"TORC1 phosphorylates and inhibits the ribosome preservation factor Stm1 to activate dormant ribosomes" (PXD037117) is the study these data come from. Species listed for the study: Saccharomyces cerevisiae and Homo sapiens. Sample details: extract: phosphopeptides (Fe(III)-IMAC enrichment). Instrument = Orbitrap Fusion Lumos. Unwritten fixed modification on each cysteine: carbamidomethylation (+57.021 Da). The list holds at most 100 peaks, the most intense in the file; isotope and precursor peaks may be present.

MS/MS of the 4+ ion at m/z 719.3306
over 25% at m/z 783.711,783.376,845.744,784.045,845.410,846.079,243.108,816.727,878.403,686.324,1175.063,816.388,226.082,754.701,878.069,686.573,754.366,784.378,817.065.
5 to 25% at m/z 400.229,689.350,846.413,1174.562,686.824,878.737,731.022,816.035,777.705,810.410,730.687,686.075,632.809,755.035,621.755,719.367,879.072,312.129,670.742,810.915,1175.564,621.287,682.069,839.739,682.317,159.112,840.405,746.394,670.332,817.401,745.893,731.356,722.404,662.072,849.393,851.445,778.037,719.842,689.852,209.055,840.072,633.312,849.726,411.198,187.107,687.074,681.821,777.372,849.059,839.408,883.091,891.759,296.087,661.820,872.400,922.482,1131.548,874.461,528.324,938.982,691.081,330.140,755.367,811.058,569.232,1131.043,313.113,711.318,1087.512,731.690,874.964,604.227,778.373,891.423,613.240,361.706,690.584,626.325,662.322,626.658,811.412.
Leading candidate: NQSVSAS[Phospho]EDEKEILNNNAEGHKPQR 80%; or NQSVS[Phospho]ASEDEKEILNNNAEGHKPQR 15%
Same sequence; the site is what is uncertain.
Observed mass: 2873.293 Da
What each peak is, assuming the first:
* 243.11 = b2
* 878.40 = y23³⁺ 13C
* 1175.06 = y21-H3PO4²⁺ 13C
* 226.08 = b2-NH3
* 878.07 = y23³⁺
* 400.23 = y3
* 689.35 = y12²⁺
* 1174.56 = y21-H3PO4²⁺
* 878.74 = y23³⁺ 13C2
* 816.04 = y21³⁺
* 810.41 = y14²⁺
* 632.81 = y11²⁺
* 879.07 = y23³⁺ 13C3
* 312.13 = b3-H2O
* 810.92 = y14²⁺ 13C
* 1175.56 = y21-H3PO4²⁺ 13C2
* 746.39 = y13²⁺ 13C
* 745.89 = y13²⁺
* 722.40 = y6
* 849.39 = y22³⁺ 13C
* 851.45 = y7
* 689.85 = y12²⁺ 13C
* 633.31 = y11²⁺ 13C
* 849.73 = y22³⁺ 13C2
* 411.20 = b4-H2O
* 849.06 = y22³⁺
* 922.48 = y8
* 1131.55 = y20-H3PO4²⁺ 13C
* 874.46 = y15²⁺
* 528.32 = y4
* 938.98 = y16²⁺
* 330.14 = b3
* 1131.04 = y20-H3PO4²⁺
* 313.11 = b3-NH3
* 874.96 = y15²⁺ 13C
* 361.71 = y6²⁺
* 626.33 = y16³⁺
* 626.66 = y16³⁺ 13C
* 811.41 = y14²⁺ 13C2